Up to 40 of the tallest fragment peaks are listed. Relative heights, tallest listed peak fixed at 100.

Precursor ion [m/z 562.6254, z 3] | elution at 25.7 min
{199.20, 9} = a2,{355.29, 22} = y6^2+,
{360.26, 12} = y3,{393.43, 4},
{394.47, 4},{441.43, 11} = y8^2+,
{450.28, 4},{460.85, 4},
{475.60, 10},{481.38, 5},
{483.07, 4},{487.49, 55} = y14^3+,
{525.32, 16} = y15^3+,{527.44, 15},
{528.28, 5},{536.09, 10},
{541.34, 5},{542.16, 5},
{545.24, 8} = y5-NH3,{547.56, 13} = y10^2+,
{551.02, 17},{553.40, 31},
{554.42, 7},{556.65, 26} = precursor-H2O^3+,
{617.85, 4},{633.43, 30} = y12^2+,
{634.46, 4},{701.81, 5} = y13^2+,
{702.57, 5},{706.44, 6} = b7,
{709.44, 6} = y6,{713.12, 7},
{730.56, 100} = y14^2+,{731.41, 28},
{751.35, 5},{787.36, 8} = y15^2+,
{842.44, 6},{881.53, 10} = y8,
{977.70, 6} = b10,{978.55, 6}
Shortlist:
1. LIGHGDIVGDFSDGKR, probability 99%
Theoretical neutral mass: 1684.8533 Da
Precursor mass error: +0.6 ppm
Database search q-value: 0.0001
Order taken from the database: G5-D6, G9-D10, F11-D13, G14-R16

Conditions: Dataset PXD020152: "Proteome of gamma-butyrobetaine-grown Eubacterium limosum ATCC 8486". Organism: Eubacterium limosum. Sample conditions: strain: ATCC 8486; genome: CP019962.1; material: cells; treatment: gamma-butyrobetaine as growth substrate; dose: 50 mM; medium: defined anaerobic low salt medium. Proteolytic enzyme: trypsin. Instrument of acquisition: Orbitrap Fusion. MS2 resolution: low (0.5 m/z tolerance).